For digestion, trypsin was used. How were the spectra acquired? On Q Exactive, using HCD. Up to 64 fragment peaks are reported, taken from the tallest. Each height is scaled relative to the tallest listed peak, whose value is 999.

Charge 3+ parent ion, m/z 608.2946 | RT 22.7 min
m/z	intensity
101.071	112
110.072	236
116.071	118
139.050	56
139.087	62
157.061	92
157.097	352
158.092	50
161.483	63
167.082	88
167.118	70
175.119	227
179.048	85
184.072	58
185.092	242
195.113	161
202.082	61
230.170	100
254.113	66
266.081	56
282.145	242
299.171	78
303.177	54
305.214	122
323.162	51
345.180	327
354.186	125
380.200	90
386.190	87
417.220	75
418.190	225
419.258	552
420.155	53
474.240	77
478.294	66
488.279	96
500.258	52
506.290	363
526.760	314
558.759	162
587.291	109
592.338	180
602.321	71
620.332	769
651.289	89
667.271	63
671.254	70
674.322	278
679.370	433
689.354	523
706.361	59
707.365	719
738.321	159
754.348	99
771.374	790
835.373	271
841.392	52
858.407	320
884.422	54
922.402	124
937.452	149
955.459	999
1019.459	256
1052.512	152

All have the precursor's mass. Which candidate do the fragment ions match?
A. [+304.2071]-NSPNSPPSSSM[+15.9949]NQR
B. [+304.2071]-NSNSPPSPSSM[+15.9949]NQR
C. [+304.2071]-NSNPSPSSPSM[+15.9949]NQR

B, i.e. [+304.2071]-NSNSPPSPSSM[+15.9949]NQR. Number of matched b and y ions: 9 for A, 14 for B and 11 for C.

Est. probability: 0.99
Peaks accounted for: y9-CH4SO at 955.46; y7-CH4SO at 771.37; b3 at 620.33; b4 at 707.37; b1 at 419.26; b4-H2O at 689.35; a4 at 679.37; b2 at 506.29; internal-SP-CO at 157.10; y8-CH4SO at 858.41; y10-CH4SO++ at 526.76; y6-CH4SO at 674.32; y7 at 835.37; y9 at 1019.46; internal-SPP at 282.15; internal-SP at 185.09; y1 at 175.12; y7++ at 418.19; a3 at 592.34; y10++ at 558.76; internal-PP at 195.11; y6 at 738.32; y10-CH4SO at 1052.51; y8 at 922.40; whole tag at 305.21; immonium Q at 101.07; y5-CH4SO at 587.29; b2-H2O at 488.28; y5 at 651.29; internal-SP-H2O at 167.08; y7-CH4SO++ at 386.19; y3 at 417.22; b3-H2O at 602.32; internal-PP-CO at 167.12; a2 at 478.29; internal-SN at 202.08; internal-SN-H2O at 184.07; y2 at 303.18; y4-CH4SO at 500.26; y1-NH3 at 158.09